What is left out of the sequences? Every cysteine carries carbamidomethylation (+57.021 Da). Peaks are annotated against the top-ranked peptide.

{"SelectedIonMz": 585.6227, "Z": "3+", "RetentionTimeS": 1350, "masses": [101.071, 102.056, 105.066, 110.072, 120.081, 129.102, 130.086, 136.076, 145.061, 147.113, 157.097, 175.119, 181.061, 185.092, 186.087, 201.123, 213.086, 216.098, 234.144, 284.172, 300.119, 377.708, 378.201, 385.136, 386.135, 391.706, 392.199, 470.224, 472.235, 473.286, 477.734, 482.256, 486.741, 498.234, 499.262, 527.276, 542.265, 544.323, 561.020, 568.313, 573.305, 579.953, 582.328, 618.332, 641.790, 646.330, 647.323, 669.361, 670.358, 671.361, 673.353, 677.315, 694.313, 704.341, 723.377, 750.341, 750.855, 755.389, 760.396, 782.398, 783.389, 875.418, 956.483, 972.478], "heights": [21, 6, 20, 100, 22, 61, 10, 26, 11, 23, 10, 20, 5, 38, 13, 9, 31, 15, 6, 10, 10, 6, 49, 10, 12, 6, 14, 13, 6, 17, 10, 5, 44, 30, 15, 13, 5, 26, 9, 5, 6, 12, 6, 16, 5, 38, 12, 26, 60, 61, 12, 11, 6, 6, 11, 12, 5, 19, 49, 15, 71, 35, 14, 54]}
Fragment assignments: 175.119 y1 +R | 473.286 y4 +AIN | 544.323 y5 +A | 673.353 y6 +E | 760.396 y7 +S | 875.418 y8 +D | 972.478 y9 +P | 486.741 y9²⁺ | 750.341 y13²⁺ | 499.262 b4 | 646.330 b5 +F | 783.389 b6 +H | 392.199 b6²⁺ | 498.234 b8²⁺ +PD | 641.790 b11²⁺ +SEA | 677.315 b12²⁺ +A | 477.734 y9-H2O²⁺ | 120.081 b2-NH3²⁺ | 618.332 a5 | 579.953 prec-NH3³⁺ | 185.092 internal PD-CO | 213.086 internal PD | 300.119 internal PDS | 101.071 immonium Q | 102.056 immonium E | 110.072 immonium H
Candidate: VRQN[Deamidated]FHPDSEAAINR, 0.65 / VRQ[Deamidated]NFHPDSEAAINR, 0.35
Protein: Ferritin, mitochondrial (FTMT, Q8N4E7)
Position in protein: 68-82
Taxon: Homo sapiens
Precursor neutral mass: 1753.846 Da

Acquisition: Derived from Homo sapiens. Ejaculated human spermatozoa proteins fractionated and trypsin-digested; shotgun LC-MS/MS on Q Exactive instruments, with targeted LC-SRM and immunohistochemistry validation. The peptides result from digestion with trypsin. How were the ions fragmented? By HCD.